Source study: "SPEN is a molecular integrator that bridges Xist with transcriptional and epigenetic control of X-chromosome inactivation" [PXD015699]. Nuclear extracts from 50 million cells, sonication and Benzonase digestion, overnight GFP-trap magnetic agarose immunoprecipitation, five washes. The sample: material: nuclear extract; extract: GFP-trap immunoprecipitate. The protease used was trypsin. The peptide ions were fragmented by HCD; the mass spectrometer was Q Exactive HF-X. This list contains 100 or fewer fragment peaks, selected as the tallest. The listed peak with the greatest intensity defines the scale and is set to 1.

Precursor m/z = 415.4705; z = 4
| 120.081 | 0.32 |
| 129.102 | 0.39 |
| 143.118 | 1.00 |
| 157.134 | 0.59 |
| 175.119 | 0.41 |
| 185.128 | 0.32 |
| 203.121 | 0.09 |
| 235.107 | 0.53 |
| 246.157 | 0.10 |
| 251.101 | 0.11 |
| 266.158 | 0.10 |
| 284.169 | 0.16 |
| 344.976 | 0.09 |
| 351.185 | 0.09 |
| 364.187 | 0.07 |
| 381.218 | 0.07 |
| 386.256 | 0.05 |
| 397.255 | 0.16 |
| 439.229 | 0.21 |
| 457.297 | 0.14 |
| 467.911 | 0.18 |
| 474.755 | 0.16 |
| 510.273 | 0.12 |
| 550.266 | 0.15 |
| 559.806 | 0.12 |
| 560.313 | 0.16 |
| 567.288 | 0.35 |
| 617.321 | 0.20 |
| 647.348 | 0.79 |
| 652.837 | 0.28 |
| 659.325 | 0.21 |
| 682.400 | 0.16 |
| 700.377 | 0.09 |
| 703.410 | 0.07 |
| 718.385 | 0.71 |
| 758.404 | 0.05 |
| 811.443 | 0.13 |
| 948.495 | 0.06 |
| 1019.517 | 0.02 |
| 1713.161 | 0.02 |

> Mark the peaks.
175.119: y1 +R; 682.400: y5; 811.443: y6 +E; 948.495: y7 +H; 474.755: y7++; 510.273: y8++ +A; 559.806: y9++ +V; 617.321: y10++ +D; 652.837: y11++ +A; 467.911: y12+++ +P; 351.185: y12++++; 143.118: a2

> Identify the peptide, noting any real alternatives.
GLSPADVAHEHLKER, probability 99%